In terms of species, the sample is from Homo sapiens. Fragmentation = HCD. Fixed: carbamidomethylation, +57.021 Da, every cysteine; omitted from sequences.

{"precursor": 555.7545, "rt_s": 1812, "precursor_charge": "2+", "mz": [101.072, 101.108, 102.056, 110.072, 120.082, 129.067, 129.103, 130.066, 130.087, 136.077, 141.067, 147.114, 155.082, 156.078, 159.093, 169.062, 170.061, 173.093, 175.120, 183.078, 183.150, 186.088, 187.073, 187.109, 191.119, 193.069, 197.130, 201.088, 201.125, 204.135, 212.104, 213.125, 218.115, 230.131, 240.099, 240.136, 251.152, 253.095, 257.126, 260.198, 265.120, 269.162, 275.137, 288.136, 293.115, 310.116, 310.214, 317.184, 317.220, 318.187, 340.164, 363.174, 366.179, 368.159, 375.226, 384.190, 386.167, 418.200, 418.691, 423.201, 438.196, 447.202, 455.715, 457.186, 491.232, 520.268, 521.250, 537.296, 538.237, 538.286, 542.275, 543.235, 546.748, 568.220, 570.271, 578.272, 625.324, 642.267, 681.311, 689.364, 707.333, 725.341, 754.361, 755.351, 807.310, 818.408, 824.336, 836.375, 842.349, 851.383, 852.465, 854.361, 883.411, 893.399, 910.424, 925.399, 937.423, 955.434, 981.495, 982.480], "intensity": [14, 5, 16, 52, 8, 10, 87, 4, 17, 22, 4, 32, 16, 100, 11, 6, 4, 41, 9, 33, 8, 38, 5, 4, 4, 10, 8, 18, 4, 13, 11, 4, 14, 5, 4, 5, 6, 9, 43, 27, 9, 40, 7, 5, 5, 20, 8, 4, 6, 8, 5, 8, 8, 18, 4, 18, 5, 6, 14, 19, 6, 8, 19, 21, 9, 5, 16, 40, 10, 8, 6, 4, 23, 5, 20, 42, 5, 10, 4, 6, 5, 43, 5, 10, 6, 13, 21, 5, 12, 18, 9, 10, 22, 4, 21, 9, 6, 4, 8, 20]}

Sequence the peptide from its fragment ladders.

With a charge of 2+, the precursor at m/z 555.7545 amounts to 1109.494 Da as a neutral molecule.

y ions: C-terminus first, starting mass water plus a proton (19.018):
y1 156.078: +137.060 = H
y2 269.162: +113.084 = L/I
y3 384.190: +115.028 = D
y4 521.250: +137.060 = H
y5 578.272: +57.022 = G
y6 725.341: +147.069 = F
y8 910.424: +185.083 = a gap consistent with A + N, or G + Q
From the last y ion to the whole peptide (MH+): 200.08 = a gap consistent with A + E

The b-ion series, read from the N-terminus, with a start of 1.007 (one proton):
b2 201.088: +200.081 = a gap consistent with A + E
b4 386.167: +185.079 = a gap consistent with A + N, or G + Q
b(n) 842.349: +456.182 = an unread stretch
b(n) 955.434: +113.085 = L/I
Delta (MH+ - H2O - last b): 137.06 = H

Sequence with mass gaps: {200.081}{185.079}FGHDLH. L = Leu or Ile.

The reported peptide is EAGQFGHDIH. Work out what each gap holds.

The gap of 200.081 is EA, calculated 200.080.
The gap of 185.079 is GQ, calculated 185.080.
The whole peptide comes to 1109.489 Da, against 1109.494 measured.

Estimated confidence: 99%
Identified fragments:
y1	156.078
y2	269.162
y3	384.190
y4	521.250
y5	578.272
y6	725.341
y6++	363.174
y8	910.424
y8++	455.715
y9++	491.232
b2	201.088
b4	386.167
b8	842.349
b9	955.434
y2-H2O	251.152
y3-H2O	366.179
y6-H2O	707.333
y7-NH3	836.375
y7-H2O++	418.200
y7-NH3++	418.691
y8-NH3	893.399
y8-NH3++	447.202
b2-H2O	183.078
b3-H2O	240.099
b4-H2O	368.159
b8-H2O	824.336
b9-H2O	937.423
a1	102.056
a2	173.093
parent-H2O++	546.748
AG internal	129.067
GQ internal	186.088
HD internal	253.095
AGQ internal	257.126
GHD internal	310.116
GHDI internal	423.201
FGHD internal	457.186
Imm-Q	101.072
Imm-H	110.072
Imm-F	120.082